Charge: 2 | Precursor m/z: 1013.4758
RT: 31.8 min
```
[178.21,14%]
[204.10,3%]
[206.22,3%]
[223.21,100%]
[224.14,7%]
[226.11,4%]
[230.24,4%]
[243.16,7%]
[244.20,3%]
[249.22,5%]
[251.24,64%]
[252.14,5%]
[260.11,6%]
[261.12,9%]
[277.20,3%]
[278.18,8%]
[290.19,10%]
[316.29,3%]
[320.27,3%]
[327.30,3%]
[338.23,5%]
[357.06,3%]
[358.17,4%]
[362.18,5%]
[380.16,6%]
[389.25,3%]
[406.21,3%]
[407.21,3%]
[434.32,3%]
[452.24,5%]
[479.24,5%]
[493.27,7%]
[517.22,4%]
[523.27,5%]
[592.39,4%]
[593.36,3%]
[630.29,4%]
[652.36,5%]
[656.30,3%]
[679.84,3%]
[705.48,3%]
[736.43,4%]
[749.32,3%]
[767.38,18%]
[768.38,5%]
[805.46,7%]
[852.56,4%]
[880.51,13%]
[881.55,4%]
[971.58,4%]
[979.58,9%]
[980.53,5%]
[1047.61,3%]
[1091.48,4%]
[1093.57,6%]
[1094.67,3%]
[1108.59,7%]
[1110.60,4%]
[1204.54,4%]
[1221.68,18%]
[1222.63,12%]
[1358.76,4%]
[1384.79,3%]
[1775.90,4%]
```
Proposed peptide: HISNAEDIVNQHIYNQM
Estimated probability: 0.99
Not ruled out: -
Mods: none; Theoretical neutral mass: 2024.9374 Da; Bonds covered: 12 of 16; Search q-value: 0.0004; Cleavage: one end was not made by the enzyme; Residues whose order the peaks leave open: H1-I2, I13-N15, Q16-M17
Peaks accounted for:
a2: 223.21
b2: 251.24
b11: 1221.68
b7: 767.38
b8: 880.51
b11 iso1: 1222.63
b9: 979.58
y2-NH3: 261.12
y2: 278.18
y6: 805.46
b10: 1093.57
y2-H2O: 260.11
b7 iso1: 768.38
b6: 652.36
b3: 338.23
b5: 523.27
b9 iso1: 980.53
b4: 452.24
b8 iso1: 881.55
y10++: 630.29
y15: 1775.90
b12: 1358.76
a8: 852.56
b11-NH3: 1204.54
b4-H2O: 434.32
b7-H2O: 749.32
b3-H2O: 320.27
b10 iso1: 1094.67
y8: 1047.61

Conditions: The sample derives from Apis mellifera. Sample conditions: material: hemocytes; extract: cell-surface tryptic shaving peptides. Protease: trypsin. Acquisition details: instrument Orbitrap Exploris 240, fragmentation HCD. Fragment masses are of low resolution, good to about 0.5 m/z.